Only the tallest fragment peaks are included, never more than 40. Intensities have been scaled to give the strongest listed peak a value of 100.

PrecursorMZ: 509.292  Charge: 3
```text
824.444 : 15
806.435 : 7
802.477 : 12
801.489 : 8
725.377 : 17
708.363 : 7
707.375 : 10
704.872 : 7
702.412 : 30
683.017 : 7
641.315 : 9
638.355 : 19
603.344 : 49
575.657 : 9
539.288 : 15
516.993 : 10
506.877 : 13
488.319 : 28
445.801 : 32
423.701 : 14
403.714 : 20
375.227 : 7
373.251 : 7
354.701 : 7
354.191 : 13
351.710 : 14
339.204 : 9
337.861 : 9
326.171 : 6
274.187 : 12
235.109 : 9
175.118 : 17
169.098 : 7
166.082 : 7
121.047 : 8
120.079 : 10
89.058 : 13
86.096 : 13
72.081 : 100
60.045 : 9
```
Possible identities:
  (+27.99)-VPTVNVSVVDLTVR | 0.85
PTMs: formylation on the N-terminus
Formula: C67H116N18O22
Calculated monoisotopic mass: 1524.8512 Da
Matched intensity: 61%
Bond coverage: 9 of 13
Stretches of unproven order: V1-T3, V4-N5, L11-T12
Assigned peaks: 175.118 y1 +R; 274.187 y2 +V; 488.319 y4 +LT; 603.344 y5 +D; 702.412 y6 +V; 351.710 y6^2; 801.489 y7 +V; 326.171 b3 +(+27.99)-VPT; 539.288 b5 +VN; 638.355 b6 +V; 725.377 b7 +S; 824.444 b8 +V; 707.375 b7-H2O; 708.363 b7-NH3; 806.435 b8-H2O; 60.045 immonium S; 72.081 immonium V; 86.096 immonium L/I

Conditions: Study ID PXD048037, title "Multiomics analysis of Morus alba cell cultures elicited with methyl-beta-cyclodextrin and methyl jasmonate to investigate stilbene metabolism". organism=Morus alba. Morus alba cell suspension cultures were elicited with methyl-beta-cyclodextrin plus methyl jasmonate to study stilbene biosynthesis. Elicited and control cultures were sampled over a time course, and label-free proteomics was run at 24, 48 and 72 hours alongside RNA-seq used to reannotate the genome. Conditions of this sample: material: suspension culture cells; extract: total protein, phenol extraction, tryptic digest; time: 48 h. Protein digestion was performed with trypsin. Instrument and fragmentation method: 6550 iFunnel Q-TOF LC/MS, CID.